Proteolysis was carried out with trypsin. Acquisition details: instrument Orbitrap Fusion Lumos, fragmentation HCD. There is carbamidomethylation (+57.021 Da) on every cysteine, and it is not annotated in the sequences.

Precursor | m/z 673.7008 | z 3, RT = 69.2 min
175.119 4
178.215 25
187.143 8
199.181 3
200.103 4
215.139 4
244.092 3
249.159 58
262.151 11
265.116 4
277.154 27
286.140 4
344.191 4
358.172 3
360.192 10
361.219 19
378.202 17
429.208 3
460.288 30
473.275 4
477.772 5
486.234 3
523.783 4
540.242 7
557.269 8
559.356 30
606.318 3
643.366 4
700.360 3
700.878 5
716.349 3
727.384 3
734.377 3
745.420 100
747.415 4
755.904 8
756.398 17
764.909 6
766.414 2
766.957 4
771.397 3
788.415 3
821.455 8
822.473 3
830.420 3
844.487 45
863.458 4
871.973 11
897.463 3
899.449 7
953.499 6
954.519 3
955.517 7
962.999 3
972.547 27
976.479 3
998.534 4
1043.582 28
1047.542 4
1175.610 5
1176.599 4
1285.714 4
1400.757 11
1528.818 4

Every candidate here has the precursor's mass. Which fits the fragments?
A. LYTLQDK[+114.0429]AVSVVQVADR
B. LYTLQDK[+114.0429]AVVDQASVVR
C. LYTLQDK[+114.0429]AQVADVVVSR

C; LYTLQDK[+114.0429]AQVADVVVSR.

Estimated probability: 99%
Peak identities: y1 175.119, int. TL-CO 187.143, int. AQ 200.103, int. TL 215.139, int. QD 244.092, a2 249.159, y2 262.151, int. YT 265.116, b2 277.154, int. VAD 286.140, y3-NH3 344.191, int. DK[+114.0429] 358.172, b3-H2O 360.192, y3 361.219, b3 378.202, int. DK[+114.0429]A 429.208, y4 460.288, b4-H2O 473.275, y9-H2O++ 477.772, int. QDK[+114.0429] 486.234, int. QDK[+114.0429]A 557.269, y5 559.356, y11++ 643.366, y12++ 700.878, b6 734.377, y7 745.420, y13-H2O++ 755.904, y13-NH3++ 756.398, y13++ 764.909, b13-H2O++ 771.397, y14++ 821.455, y8 844.487, y15-NH3++ 863.458, y15++ 871.973, y16++ 953.499, y9-NH3 955.517, y9 972.547, y10 1043.582, b8 1047.542, b9 1175.610, y11 1285.714, y12 1400.757, y13 1528.818